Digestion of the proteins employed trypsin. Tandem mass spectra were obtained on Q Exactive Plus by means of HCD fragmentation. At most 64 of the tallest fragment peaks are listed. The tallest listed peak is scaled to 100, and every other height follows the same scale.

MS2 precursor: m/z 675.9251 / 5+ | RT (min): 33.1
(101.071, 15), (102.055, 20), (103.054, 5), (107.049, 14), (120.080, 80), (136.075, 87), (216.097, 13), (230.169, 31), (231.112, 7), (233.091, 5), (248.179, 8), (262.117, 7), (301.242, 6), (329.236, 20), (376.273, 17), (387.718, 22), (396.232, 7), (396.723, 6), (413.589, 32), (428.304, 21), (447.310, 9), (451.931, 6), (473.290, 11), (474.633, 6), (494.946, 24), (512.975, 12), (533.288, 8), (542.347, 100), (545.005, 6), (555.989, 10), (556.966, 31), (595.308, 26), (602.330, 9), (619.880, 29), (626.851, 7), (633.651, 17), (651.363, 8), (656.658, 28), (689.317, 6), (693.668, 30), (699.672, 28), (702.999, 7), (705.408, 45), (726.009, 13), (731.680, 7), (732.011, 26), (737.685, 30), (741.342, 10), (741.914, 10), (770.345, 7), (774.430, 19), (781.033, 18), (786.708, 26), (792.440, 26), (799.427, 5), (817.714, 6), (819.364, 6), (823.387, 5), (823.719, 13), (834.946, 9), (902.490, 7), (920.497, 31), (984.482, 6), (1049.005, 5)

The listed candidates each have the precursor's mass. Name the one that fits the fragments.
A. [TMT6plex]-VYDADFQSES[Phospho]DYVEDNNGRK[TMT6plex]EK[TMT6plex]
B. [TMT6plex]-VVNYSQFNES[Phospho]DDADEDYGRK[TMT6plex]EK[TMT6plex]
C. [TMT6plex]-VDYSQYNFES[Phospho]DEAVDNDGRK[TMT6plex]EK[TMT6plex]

Option B. b and y ion matches: 3 for A, 21 for B and 2 for C.

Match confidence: 0.99
Interpreted peaks: 542.347 (b3); 136.075 (Imm-Y); 120.080 (Imm-F); 705.408 (b4); 413.589 (y6(3+)); 556.966 (y10(3+)); 920.497 (b6); 230.169 (tag ion); 619.880 (y6(2+)); 595.308 (y11(3+)); 792.440 (b5); 494.946 (y8(3+)); 428.304 (b2); 102.055 (Imm-E); 329.236 (b1); 774.430 (b5-H2O); 376.273 (y1); 633.651 (y12(3+)); 101.071 (Imm-Q); 216.097 (int(SQ)); 741.914 (y8(2+)); 834.946 (y10(2+)); 533.288 (y9(3+)); 262.117 (int(FN)); 902.490 (b6-H2O); 770.345 (y15(3+)); 451.931 (y7(3+)); 819.364 (y16(3+)); 301.242 (a1); 984.482 (y13-H3PO4(2+)); 689.317 (y13(3+)); 1049.005 (y14-H3PO4(2+)); 799.427 (y9(2+))